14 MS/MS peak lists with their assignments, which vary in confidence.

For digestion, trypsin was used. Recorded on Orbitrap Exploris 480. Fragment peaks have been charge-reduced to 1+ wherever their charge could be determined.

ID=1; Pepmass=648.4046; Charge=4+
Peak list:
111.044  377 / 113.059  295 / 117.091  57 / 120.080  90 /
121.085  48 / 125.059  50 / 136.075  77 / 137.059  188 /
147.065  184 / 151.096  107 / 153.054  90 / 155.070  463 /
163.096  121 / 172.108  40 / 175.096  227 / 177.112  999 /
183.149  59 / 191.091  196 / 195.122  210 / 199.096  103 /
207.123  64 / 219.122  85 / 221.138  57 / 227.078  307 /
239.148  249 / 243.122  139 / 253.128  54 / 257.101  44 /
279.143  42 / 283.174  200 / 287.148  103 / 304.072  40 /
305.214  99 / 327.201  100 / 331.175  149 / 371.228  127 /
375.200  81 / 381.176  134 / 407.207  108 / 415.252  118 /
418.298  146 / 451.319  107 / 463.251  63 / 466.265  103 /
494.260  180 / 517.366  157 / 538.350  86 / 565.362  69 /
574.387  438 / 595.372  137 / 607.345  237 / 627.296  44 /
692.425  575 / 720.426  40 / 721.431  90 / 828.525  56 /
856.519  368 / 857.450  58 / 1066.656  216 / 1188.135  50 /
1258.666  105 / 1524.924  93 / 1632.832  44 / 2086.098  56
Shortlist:
1) [TMTpro]-LVGPGQPIPPADLIILPGSK[TMTpro]	0.90
Backbone bonds with an ion: 9 of 19 | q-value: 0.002
Interpreted peaks: [(305.214, "whole tag"), (381.176, "PPAD internal"), (418.298, "b(1)"), (451.319, "y(1)"), (494.260, "PPADL internal"), (517.366, "b(2)"), (538.350, "y(2)"), (574.387, "b(3)"), (595.372, "y(3)"), (607.345, "PPADLI internal"), (692.425, "y(4)"), (828.525, "a(6)"), (856.519, "b(6)"), (1066.656, "b(8)"), (1524.924, "y(12)")]

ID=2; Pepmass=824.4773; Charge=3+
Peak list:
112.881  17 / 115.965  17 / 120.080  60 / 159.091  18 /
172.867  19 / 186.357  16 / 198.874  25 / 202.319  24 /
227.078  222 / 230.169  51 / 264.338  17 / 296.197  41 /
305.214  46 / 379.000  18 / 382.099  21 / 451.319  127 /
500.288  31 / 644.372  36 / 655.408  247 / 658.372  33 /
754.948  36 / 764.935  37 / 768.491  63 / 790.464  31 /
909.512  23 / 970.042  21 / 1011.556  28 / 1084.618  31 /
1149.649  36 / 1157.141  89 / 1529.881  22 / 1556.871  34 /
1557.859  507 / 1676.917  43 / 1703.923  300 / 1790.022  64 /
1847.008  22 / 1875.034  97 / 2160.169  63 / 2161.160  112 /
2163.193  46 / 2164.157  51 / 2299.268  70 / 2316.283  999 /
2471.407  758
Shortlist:
1) [TMTpro]-VEERPAISQLEFIGFK[TMTpro]	0.85
Backbone bonds with an ion: 4 of 15 | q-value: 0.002
Interpreted peaks: [(120.080, "immonium F"), (305.214, "whole tag"), (451.319, "y(1)"), (655.408, "y(3)"), (768.491, "y(4)"), (970.042, "y(14)++"), (1703.923, "b(12)"), (2471.407, "precursor")]

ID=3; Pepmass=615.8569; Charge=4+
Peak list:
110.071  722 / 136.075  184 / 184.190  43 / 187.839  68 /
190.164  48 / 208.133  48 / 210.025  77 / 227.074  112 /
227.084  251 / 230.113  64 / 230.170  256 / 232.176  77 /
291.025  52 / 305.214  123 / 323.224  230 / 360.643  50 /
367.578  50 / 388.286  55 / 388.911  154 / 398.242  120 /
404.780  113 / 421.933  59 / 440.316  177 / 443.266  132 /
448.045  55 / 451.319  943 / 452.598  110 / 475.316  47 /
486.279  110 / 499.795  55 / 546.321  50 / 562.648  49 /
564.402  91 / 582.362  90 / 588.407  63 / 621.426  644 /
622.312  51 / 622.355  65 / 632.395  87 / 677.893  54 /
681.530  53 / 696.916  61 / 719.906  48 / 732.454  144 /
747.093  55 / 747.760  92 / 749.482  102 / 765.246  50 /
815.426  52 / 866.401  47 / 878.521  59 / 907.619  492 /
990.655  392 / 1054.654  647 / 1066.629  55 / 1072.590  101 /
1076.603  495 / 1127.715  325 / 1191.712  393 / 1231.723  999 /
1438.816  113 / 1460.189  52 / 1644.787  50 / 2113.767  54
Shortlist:
1) [TMTpro]-K[TMTpro]AVM[Oxidation]HYTQQQGIK[TMTpro]	0.90
Backbone bonds with an ion: 9 of 12 | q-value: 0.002
Interpreted peaks: [(110.071, "immonium H"), (136.075, "immonium Y"), (230.113, "TQ internal"), (305.214, "whole tag"), (404.780, "b(2)++"), (451.319, "y(1)"), (564.402, "y(2)"), (621.426, "y(3)"), (677.893, "b(6)++"), (719.906, "b(7)-NH3++"), (732.454, "y(4)-NH3"), (749.482, "y(4)"), (907.619, "b(3)"), (990.655, "b(4)-CH4SO"), (1054.654, "b(4)"), (1127.715, "b(5)-CH4SO"), (1191.712, "b(5)")]

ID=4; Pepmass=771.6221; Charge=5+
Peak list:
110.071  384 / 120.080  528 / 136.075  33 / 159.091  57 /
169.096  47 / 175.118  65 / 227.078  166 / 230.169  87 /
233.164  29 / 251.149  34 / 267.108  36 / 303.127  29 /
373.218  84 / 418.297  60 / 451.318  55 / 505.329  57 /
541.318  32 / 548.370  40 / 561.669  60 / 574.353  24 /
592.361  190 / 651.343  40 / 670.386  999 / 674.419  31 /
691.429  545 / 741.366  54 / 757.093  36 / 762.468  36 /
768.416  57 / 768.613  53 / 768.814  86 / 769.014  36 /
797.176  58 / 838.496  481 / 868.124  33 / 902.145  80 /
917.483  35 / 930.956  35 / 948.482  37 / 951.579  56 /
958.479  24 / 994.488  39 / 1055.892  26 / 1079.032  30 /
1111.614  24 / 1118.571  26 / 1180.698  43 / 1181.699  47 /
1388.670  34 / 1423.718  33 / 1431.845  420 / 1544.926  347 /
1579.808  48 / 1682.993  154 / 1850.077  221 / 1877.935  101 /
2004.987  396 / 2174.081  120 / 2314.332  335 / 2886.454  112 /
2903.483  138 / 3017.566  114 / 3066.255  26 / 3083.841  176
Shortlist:
1) [TMTpro]-LSSVFISNTNHEENQPAHLTLK[TMTpro]DPTVPTR	0.90
Backbone bonds with an ion: 12 of 28 | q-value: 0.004
Interpreted peaks: [(110.071, "immonium H"), (120.080, "immonium F"), (169.096, "PA internal"), (175.118, "y(1)"), (251.149, "HL internal"), (267.108, "HE internal"), (303.127, "SNT internal"), (373.218, "y(3)"), (418.297, "b(1)"), (505.329, "b(2)"), (574.353, "b(3)-H2O"), (592.361, "b(3)"), (670.386, "y(6)"), (691.429, "b(4)"), (762.468, "TLK[TMTpro]D internal"), (838.496, "b(5)"), (951.579, "b(6)"), (994.488, "b(15)-NH3++"), (1431.845, "y(10)"), (1544.926, "y(11)"), (1850.077, "y(14)"), (2004.987, "b(15)"), (2886.454, "y(23)-NH3"), (2903.483, "y(23)")]

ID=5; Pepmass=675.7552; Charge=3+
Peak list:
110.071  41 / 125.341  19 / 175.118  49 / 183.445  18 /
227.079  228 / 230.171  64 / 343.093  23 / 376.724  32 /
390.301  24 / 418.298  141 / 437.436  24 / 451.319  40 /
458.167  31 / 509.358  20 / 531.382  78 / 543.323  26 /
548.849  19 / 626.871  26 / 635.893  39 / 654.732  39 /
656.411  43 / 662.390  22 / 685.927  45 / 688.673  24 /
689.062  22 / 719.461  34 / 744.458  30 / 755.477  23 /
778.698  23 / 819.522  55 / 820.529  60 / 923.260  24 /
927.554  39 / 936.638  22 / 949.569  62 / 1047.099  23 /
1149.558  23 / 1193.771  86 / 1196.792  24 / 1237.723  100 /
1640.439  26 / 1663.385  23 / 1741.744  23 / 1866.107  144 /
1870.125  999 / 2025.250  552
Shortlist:
1) [TMTpro]-LITRPLSNAVLPGITR	0.90
Backbone bonds with an ion: 7 of 15 | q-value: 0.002
Interpreted peaks: [(175.118, "y(1)"), (390.301, "a(1)"), (418.298, "b(1)"), (531.382, "b(2)"), (543.323, "y(5)"), (635.893, "b(9)++"), (656.411, "y(6)"), (755.477, "y(7)"), (1237.723, "y(12)"), (2025.250, "precursor")]

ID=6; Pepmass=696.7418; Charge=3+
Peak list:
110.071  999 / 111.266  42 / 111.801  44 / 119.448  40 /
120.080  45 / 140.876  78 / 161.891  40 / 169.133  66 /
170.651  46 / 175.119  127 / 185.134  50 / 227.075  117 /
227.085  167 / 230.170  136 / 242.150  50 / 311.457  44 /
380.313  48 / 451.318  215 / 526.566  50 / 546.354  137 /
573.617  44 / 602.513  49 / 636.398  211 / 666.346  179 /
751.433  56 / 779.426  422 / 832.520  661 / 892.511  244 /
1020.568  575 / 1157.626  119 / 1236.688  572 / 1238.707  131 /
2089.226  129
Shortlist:
1) [TMTpro]-METILQHVPVGQK[TMTpro]	0.99
Backbone bonds with an ion: 8 of 12 | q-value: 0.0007
Interpreted peaks: [(110.071, "immonium H"), (242.150, "LQ internal"), (451.318, "y(1)"), (636.398, "y(3)"), (666.346, "b(3)"), (751.433, "a(4)"), (779.426, "b(4)"), (832.520, "y(5)"), (892.511, "b(5)"), (1020.568, "b(6)"), (1157.626, "b(7)")]

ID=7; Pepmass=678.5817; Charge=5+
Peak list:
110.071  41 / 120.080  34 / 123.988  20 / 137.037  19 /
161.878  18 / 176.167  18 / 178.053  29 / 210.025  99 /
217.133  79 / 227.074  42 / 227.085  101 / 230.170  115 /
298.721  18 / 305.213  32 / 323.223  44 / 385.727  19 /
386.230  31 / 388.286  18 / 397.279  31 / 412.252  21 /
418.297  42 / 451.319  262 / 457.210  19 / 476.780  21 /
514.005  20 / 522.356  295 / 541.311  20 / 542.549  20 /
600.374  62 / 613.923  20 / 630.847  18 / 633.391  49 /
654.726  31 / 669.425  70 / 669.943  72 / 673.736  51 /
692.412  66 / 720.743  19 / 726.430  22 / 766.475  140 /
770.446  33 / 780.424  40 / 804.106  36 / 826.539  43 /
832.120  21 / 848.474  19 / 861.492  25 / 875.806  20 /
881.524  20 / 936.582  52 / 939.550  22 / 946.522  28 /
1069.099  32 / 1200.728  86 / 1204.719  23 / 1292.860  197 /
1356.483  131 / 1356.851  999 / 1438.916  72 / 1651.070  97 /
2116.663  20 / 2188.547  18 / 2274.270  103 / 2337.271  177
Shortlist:
1) [TMTpro]-GK[TMTpro]K[TMTpro]PDVIM[Oxidation]YGGM[Oxidation]DATGGPFAK[TMTpro]	0.99
Backbone bonds with an ion: 10 of 20 | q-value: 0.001
Interpreted peaks: [(120.080, "immonium F"), (305.213, "whole tag"), (412.252, "y(5)++"), (451.319, "y(1)"), (522.356, "y(2)"), (613.923, "b(3)++"), (669.425, "y(3)"), (692.412, "b(11)+++"), (766.475, "y(4)"), (1438.916, "b(5)"), (1651.070, "b(7)"), (2337.271, "b(13)")]

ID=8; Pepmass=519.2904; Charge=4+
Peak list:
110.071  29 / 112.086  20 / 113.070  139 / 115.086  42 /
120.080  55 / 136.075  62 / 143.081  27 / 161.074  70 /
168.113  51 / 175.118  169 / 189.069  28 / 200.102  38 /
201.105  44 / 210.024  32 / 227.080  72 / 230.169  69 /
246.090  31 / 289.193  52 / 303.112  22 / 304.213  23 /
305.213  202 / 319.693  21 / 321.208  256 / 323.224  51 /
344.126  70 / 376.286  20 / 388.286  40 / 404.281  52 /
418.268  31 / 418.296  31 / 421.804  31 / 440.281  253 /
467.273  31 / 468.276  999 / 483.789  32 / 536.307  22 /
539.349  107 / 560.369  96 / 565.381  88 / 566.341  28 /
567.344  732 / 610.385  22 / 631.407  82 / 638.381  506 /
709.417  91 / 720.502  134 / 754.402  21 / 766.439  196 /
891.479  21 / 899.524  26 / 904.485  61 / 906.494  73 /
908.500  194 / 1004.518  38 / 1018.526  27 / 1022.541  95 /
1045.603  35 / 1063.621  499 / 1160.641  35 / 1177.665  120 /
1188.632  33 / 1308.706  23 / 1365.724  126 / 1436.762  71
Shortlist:
1) [TMTpro]-YVAAGMNPMDLK[TMTpro]R	0.99
Backbone bonds with an ion: 12 of 12 | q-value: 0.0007
Interpreted peaks: [(112.086, "immonium R-NH3"), (115.086, "AA-CO internal"), (136.075, "immonium Y"), (143.081, "AA internal"), (161.074, "GM-CO internal"), (175.118, "y(1)"), (189.069, "GM internal"), (200.102, "AAG internal"), (246.090, "MN internal"), (303.112, "GMN internal"), (304.213, "y(2)++"), (305.213, "whole tag"), (344.126, "PMD internal"), (418.268, "y(4)++"), (440.281, "a(1)"), (468.276, "b(1)"), (483.789, "y(5)++"), (539.349, "a(2)"), (567.344, "b(2)"), (610.385, "a(3)"), (638.381, "b(3)"), (709.417, "b(4)"), (720.502, "y(3)"), (754.402, "y(11)++"), (766.439, "b(5)"), (1045.603, "y(6)-H2O"), (1063.621, "y(6)"), (1160.641, "y(7)-NH3"), (1177.665, "y(7)"), (1308.706, "y(8)"), (1365.724, "y(9)"), (1436.762, "y(10)")]

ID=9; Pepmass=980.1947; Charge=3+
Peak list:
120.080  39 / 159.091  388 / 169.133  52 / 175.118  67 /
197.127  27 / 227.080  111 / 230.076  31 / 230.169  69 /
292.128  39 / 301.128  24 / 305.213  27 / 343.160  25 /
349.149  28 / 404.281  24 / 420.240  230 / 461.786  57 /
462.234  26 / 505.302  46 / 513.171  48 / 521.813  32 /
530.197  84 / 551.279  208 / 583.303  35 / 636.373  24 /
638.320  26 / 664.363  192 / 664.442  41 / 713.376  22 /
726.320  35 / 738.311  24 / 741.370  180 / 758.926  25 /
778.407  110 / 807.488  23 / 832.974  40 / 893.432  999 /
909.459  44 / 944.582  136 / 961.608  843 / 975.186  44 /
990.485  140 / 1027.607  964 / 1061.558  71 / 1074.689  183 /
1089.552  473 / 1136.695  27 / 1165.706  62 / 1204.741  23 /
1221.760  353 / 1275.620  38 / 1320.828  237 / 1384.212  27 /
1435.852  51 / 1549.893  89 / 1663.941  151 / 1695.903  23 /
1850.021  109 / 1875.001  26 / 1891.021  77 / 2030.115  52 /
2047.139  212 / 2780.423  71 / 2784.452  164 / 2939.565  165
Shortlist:
1) [TMTpro]-DMINDPVWNNDVFLPTVGK[TMTpro]R	0.99
Backbone bonds with an ion: 16 of 19 | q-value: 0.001
Interpreted peaks: [(120.080, "immonium F"), (159.091, "immonium W"), (169.133, "PV-CO internal"), (175.118, "y(1)"), (197.127, "PV internal"), (230.076, "ND internal"), (301.128, "WN internal"), (305.213, "whole tag"), (343.160, "IND internal"), (420.240, "b(1)"), (530.197, "WNND internal"), (551.279, "b(2)"), (636.373, "a(3)"), (664.363, "b(3)"), (664.442, "y(3)"), (726.320, "PVWNND internal"), (778.407, "b(4)"), (893.432, "b(5)"), (944.582, "y(6)-NH3"), (961.608, "y(6)"), (990.485, "b(6)"), (1061.558, "a(7)"), (1074.689, "y(7)"), (1089.552, "b(7)"), (1204.741, "y(8)-NH3"), (1221.760, "y(8)"), (1275.620, "b(8)"), (1320.828, "y(9)"), (1435.852, "y(10)"), (1549.893, "y(11)"), (1663.941, "y(12)"), (1850.021, "y(13)")]

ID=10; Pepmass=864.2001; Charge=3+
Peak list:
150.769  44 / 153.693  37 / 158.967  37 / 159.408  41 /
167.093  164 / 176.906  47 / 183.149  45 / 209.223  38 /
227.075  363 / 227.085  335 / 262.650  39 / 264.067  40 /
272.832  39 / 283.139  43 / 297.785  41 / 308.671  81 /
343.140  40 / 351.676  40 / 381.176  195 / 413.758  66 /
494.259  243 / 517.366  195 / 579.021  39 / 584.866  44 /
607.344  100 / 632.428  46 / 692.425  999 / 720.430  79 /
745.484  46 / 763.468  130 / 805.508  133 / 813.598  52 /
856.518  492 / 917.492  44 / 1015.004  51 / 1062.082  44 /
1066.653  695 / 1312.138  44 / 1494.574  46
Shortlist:
1) [TMTpro]-LVGPGQPIPPADLIILPGSK[TMTpro]	0.90
Backbone bonds with an ion: 5 of 19 | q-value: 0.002
Interpreted peaks: [(283.139, "PGQ internal"), (381.176, "PPAD internal"), (494.259, "PPADL internal"), (517.366, "b(2)"), (607.344, "PPADLI internal"), (692.425, "y(4)"), (805.508, "y(5)"), (856.518, "b(6)"), (1066.653, "b(8)")]

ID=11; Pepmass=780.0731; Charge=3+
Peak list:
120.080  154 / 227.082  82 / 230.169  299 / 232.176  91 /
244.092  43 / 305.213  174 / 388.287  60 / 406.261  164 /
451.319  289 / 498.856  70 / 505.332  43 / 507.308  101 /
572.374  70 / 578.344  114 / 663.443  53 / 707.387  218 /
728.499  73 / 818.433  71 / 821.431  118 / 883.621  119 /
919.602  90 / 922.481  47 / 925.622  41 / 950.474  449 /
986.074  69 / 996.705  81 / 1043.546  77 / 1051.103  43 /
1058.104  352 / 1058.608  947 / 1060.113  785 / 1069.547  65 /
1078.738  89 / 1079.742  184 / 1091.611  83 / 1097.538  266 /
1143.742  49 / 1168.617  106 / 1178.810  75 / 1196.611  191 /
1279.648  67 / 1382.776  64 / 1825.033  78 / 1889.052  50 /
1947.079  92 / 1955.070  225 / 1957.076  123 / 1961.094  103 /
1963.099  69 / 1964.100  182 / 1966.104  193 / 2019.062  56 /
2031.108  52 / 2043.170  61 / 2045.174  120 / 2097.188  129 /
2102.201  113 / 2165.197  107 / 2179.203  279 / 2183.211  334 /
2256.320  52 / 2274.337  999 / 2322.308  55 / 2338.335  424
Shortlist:
1) [TMTpro]-ISM[Oxidation]NSSAVANPQLVSDASAR	0.40
Interpreted peaks: [(305.213, "whole tag"), (505.332, "b(2)"), (818.433, "y(8)"), (1043.546, "y(10)")]

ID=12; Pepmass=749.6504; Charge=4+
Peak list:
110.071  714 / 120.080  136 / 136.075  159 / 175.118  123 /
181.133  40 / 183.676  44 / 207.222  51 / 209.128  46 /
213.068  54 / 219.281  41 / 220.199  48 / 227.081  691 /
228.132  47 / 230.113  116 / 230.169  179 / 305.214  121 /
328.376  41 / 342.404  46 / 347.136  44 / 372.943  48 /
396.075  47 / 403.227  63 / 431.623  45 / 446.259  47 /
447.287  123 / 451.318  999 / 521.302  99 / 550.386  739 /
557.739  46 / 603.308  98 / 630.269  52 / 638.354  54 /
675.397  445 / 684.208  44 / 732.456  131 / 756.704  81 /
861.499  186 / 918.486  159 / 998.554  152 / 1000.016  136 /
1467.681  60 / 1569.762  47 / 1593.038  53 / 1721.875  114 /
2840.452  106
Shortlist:
1) [TMTpro]-AALDVSHYLVDEDK[TMTpro]LDAEVER	0.90
Backbone bonds with an ion: 8 of 20 | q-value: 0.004
Interpreted peaks: [(110.071, "immonium H"), (136.075, "immonium Y"), (175.118, "y(1)"), (305.214, "whole tag"), (403.227, "y(3)"), (447.287, "b(2)"), (603.308, "y(5)"), (675.397, "b(4)"), (732.456, "K[TMTpro]LDA internal"), (861.499, "b(6)"), (998.554, "b(7)"), (1721.875, "y(12)")]

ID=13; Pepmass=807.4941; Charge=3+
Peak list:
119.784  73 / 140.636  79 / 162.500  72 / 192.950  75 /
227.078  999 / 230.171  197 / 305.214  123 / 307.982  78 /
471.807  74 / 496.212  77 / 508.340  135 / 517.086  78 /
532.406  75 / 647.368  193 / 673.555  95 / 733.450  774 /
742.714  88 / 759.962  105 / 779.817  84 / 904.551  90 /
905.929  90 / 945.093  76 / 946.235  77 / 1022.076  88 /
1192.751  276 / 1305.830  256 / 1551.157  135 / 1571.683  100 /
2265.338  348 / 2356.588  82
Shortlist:
1) [TMTpro]-LNDIK[TMTpro]LPDGLPQGK[TMTpro]	0.90
Backbone bonds with an ion: 5 of 13 | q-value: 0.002
Interpreted peaks: [(305.214, "whole tag"), (508.340, "y(2)"), (647.368, "b(3)"), (733.450, "y(4)"), (1192.751, "b(5)"), (1305.830, "b(6)")]

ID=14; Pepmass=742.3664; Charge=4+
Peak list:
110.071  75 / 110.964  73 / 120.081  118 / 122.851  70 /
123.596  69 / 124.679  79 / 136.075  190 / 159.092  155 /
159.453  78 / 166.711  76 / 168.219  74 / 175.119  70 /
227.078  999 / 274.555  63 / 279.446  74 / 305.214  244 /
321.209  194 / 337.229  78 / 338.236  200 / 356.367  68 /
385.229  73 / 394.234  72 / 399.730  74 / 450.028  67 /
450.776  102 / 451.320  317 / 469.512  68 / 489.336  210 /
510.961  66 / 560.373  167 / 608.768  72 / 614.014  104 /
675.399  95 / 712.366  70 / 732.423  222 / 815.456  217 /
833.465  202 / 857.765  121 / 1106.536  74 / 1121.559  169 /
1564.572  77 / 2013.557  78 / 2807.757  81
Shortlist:
1) [TMTpro]-ALADGTIDAIC[Carbamidomethyl]SDHTPVDDDEK[TMTpro]	0.90
Backbone bonds with an ion: 7 of 21 | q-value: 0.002
Interpreted peaks: [(110.071, "immonium H"), (305.214, "whole tag"), (451.320, "y(1)"), (489.336, "b(2)"), (560.373, "b(3)"), (675.399, "b(4)"), (732.423, "b(5)"), (815.456, "b(6)-H2O"), (833.465, "b(6)"), (1121.559, "y(7)")]